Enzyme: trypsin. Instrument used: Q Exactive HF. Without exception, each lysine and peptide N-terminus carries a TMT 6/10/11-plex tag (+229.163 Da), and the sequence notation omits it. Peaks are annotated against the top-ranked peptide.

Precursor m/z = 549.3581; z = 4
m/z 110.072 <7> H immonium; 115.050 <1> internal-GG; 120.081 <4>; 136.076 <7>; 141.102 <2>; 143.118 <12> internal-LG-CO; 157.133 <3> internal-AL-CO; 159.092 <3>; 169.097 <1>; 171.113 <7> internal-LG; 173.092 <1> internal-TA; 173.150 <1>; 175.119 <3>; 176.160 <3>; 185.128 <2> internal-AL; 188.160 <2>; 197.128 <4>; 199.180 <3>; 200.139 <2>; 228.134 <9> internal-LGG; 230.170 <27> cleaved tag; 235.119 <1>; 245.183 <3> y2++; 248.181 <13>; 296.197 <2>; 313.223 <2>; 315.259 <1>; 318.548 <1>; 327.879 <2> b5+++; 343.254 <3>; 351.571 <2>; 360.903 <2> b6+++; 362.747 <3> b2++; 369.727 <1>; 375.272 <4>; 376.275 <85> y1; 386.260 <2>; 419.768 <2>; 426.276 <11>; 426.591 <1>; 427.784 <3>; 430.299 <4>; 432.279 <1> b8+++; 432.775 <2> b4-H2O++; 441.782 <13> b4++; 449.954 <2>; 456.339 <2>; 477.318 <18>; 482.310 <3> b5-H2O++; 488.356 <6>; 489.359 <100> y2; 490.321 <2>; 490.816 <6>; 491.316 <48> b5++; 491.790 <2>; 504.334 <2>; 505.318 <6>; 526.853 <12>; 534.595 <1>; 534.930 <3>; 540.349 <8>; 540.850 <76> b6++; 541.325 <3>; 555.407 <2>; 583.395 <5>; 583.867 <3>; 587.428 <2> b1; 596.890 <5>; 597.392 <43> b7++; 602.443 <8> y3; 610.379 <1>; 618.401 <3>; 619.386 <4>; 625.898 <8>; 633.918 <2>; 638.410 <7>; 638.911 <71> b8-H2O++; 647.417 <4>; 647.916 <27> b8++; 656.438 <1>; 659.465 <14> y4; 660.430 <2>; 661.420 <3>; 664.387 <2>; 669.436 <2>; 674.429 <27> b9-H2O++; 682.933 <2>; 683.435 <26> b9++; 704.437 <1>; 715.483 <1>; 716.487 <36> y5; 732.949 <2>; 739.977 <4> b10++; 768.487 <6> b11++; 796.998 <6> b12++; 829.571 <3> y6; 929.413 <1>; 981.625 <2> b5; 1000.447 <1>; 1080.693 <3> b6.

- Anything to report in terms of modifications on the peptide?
  No modifications to list.

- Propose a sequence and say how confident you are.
  KHGTVVLTALGGILK, 99%